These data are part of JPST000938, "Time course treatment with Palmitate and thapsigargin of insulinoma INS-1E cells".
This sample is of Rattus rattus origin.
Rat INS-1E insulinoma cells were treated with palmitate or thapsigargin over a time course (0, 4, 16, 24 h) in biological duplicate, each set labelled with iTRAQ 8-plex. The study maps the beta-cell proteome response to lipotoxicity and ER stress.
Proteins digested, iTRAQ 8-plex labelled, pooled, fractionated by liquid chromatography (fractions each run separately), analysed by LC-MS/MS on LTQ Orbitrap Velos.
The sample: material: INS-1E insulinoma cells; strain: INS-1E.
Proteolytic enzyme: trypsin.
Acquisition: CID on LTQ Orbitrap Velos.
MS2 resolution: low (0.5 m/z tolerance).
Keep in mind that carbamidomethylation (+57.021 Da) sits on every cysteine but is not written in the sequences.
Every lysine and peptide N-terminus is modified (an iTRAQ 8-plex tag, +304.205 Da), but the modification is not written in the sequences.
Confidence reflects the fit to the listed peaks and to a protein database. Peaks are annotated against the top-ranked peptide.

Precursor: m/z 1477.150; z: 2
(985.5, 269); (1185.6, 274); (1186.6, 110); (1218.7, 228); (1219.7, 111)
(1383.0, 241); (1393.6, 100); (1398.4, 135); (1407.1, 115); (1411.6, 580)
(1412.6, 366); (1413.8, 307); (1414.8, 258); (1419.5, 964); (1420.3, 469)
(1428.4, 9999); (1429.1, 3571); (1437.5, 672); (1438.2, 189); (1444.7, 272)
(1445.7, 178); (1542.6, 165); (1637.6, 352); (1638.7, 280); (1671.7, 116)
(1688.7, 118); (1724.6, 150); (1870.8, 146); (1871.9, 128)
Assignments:
y10 985.5
y12 1185.6
y12 iso1 1186.6
b7-H3PO4 1218.7
b7-H3PO4 iso1 1219.7
y14 1411.6
y14 iso1 1412.6
prec-H3PO4^2+ 1428.4
b9-H3PO4 1444.7
b9-H3PO4 iso1 1445.7
y16 1637.6
y16 iso1 1638.7
b13-H3PO4 1870.8
Leading candidate: RFS(+79.97)FCFSPEPEAEAAAGPGPCER, 70% or RFSFCFS(+79.97)PEPEAEAAAGPGPCER, 15%
Source protein: Sequestosome-1 (Sqstm1, O08623) | Position in protein: 22-44